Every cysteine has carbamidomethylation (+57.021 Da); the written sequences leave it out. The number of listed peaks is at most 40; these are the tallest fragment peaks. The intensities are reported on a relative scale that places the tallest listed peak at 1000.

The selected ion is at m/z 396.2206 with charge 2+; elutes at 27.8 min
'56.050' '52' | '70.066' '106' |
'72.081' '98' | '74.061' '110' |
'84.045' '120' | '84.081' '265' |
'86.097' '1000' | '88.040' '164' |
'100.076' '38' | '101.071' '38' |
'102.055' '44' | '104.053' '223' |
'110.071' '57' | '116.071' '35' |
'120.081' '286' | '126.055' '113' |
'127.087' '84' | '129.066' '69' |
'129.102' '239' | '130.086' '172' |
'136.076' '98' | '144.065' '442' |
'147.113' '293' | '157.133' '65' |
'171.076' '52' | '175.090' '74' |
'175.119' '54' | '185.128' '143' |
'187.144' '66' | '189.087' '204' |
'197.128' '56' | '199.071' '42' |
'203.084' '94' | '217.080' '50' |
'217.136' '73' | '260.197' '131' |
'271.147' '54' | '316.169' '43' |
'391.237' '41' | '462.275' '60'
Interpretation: DTLAMIK
Reliability: confident, 99%
Molecular formula: C34H62N8O11S; Calculated mass: 790.4259 Da; Backbone bonds with an ion: 5 of 6; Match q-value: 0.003; Neutral mass: 790.427 Da
Fragment assignments: Imm-L/I = 86.10, y1 = 147.11, Imm-K-NH3 = 84.08, y1-H2O = 129.10, Imm-M = 104.05, a2 = 189.09, y1-NH3 = 130.09, a1 = 88.04, internal-LA = 185.13, y2 = 260.20, Imm-T = 74.06, internal-AM = 203.08, internal-AM-CO = 175.09, internal-LA-CO = 157.13, y4 = 462.28, b2 = 217.08, internal-LAM = 316.17, b2-H2O = 199.07, y3 = 391.24

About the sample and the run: Proteins were digested with trypsin. Fragmentation = HCD.